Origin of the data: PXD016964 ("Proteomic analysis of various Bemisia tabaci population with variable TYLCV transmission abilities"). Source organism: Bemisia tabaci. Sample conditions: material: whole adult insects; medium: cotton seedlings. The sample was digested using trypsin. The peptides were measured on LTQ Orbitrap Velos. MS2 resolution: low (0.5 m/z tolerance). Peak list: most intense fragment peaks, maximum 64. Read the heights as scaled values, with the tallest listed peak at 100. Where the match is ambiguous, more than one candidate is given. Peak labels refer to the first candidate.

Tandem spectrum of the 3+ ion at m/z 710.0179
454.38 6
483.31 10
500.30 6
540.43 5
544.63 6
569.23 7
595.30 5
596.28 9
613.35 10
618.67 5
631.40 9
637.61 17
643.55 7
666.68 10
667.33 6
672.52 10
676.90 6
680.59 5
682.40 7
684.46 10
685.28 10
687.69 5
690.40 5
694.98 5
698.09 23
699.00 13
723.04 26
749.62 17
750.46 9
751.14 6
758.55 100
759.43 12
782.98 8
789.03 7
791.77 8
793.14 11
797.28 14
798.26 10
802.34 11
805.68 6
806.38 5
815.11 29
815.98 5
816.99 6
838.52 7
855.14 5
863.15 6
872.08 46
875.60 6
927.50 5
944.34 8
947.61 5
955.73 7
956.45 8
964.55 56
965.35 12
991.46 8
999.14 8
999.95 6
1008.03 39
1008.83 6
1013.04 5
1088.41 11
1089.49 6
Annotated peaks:
454.38 y4
569.23 y5
682.40 y6
797.28 y7
944.34 y8
1088.41 y10
723.04 y14^2
758.55 y15^2
815.11 y16^2
872.08 y17^2
964.55 y19^2
1008.03 y20^2
672.52 y20^3
500.30 b5
613.35 b6
684.46 b7
991.46 b20^2
595.30 b6-H2O
596.28 b6-NH3
667.33 b7-NH3
637.61 y12^2 or y19-H2O^3
1089.49 y10 isotope
Interpretation: ISGQNLAGNGQGSFDLDAVHK
Estimated probability: 99%
Next best: none found
Elemental formula: C90H142N28O32 | Monoisotopic mass: 2127.0345 Da | Matched intensity: 57% | Bond coverage: 13 of 20 | Neutral mass: 2127.032 Da